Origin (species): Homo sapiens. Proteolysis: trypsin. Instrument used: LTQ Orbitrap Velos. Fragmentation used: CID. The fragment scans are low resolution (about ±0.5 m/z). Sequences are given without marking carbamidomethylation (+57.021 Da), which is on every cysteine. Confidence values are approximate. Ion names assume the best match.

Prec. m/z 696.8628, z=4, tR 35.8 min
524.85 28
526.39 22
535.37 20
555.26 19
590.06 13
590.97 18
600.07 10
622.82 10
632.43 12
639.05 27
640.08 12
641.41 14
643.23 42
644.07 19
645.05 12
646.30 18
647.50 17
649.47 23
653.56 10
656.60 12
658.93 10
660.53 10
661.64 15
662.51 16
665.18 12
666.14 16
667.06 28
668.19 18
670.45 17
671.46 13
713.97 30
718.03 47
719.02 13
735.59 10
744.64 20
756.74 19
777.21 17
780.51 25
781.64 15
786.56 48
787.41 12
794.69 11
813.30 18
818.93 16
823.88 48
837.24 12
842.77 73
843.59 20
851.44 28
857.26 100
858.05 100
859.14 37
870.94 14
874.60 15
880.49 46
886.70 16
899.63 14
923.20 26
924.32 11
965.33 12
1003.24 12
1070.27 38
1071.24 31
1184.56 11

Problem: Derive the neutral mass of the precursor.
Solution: Applying (m/z − 1.00728) × 4 yields 2783.422 Da.

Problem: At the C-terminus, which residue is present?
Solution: It is lysine (K).

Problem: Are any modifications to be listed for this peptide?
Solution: No, nothing to report.

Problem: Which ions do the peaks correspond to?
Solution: 780.51 (y7+), 1184.56 (y10+ +DEC), 718.03 (y12++ +HL), 786.56 (y13++ +H), 899.63 (y15++ +II), 1070.27 (y18++ +PLM), 857.26 (y22+++), 646.30 (b6+), 744.64 (b13++), 923.20 (b16++ +LDE), 1003.24 (b17++ +C), 880.49 (b23+++), 842.77 (y14++ or b22+++), 781.64 (y7+ M+1)

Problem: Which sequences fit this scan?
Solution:
* SKTSNKPLMIIHHLDECPHSQALK (99%)

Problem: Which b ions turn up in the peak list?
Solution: b6, b13, b16, b17 and b23.

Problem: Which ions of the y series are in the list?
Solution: y7, y10, y12, y13, y15, y18 and y22.

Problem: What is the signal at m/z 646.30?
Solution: The peak at m/z 646.30 is assigned to b6+, which represents the first 6 residues (SKTSNK), charge 1+.